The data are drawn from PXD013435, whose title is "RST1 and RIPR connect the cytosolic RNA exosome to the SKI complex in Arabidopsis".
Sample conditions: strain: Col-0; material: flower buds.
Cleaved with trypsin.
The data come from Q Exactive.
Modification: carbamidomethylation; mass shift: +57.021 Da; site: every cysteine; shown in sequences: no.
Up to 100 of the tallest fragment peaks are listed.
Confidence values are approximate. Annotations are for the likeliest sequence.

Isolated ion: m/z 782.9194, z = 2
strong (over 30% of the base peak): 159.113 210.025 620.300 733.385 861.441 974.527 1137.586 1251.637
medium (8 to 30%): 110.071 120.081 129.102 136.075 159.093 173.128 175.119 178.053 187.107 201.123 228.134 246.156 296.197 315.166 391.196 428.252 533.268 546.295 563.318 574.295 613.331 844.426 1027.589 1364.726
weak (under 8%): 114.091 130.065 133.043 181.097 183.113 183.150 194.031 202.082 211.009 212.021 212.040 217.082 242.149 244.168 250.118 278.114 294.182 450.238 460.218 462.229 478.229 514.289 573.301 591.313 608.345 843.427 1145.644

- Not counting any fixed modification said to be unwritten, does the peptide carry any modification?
  No, none.

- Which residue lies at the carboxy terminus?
  That is arginine (R).

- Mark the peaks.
  175.119 -> y1+ | 246.156 -> y2+ | 462.229 -> y4+ | 533.268 -> y5+ | 620.300 -> y6+ | 733.385 -> y7+ | 861.441 -> y8+ | 974.527 -> y9+ | 1137.586 -> y10+ | 1251.637 -> y11+ | 1364.726 -> y12+ | 201.123 -> b2+ | 428.252 -> b4+ | 591.313 -> b5+ | 843.427 -> y8-H2O+ | 844.426 -> y8-NH3+ | 183.113 -> b2-H2O+ | 296.197 -> b3-H2O+ | 573.301 -> b5-H2O+ | 574.295 -> b5-NH3+ | 173.128 -> a2+ | 563.318 -> a5+ | 217.082 -> int. SE | 228.134 -> int. LN | 242.149 -> int. LQ | 250.118 -> int. NY-CO | 278.114 -> int. NY | 315.166 -> int. SLN | 391.196 -> int. LNY | 478.229 -> int. SLNY | 136.075 -> imm Y

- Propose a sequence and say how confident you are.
  LSLNYLQLSASEAR (very strong)

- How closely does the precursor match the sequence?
  -0.9 ppm, based on a calculated m/z of 782.9201.